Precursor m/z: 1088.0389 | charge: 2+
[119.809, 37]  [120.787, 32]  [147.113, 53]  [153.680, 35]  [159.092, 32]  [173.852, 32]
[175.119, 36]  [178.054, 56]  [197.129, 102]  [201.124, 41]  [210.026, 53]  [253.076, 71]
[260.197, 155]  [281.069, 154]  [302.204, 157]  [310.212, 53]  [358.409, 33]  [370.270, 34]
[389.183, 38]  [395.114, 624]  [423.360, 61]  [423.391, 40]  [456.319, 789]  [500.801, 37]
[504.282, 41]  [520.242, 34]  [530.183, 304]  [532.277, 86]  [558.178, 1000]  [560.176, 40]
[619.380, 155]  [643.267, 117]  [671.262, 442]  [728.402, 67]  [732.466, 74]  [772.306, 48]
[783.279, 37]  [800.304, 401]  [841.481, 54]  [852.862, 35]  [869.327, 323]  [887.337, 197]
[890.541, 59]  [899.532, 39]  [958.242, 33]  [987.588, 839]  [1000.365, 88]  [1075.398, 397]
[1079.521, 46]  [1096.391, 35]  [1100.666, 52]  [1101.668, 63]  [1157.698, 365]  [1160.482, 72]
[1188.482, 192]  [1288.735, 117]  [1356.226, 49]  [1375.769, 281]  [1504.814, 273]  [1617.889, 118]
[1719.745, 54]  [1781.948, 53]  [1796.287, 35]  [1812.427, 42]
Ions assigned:
ion	m/z
y1	147.113
y2	260.197
y4	456.319
y5	619.380
y6	732.466
y8	890.541
y9	987.588
y10	1100.666
y11	1157.698
y12	1288.735
y13	1375.769
y14	1504.814
y15	1617.889
b2	281.069
b3	395.114
b4	558.178
b5	671.262
b6	800.304
b7	887.337
b9	1075.398
b10	1188.482
b11++	643.267
b15	1719.745
b6-NH3	783.279
b7-H2O	869.327
b8-H2O	1000.365
a2	253.076
a4	530.183
a6	772.306
a10	1160.482
p-NH3++	1079.521
int(PV)	197.129
int(PVI)	310.212
int(SMGL)	389.183
int(NYLE)	520.242
int(PGTLY)	532.277
y10 isotope	1101.668
Peptide: C(+39.99)HNYLESMGLPGTLYPVIK (75%)
Measured neutral mass: 2174.063 Da

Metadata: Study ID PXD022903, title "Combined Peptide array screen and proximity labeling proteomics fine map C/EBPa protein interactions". organism=Homo sapiens. Conditions of this sample: strain: NB4; material: cells; extract: neutravidin pulldown of biotinylated proteins; method: BioID, label-free DDA, Q Exactive HF-X. The proteins underwent trypsin digestion. Fragmentation was done with HCD.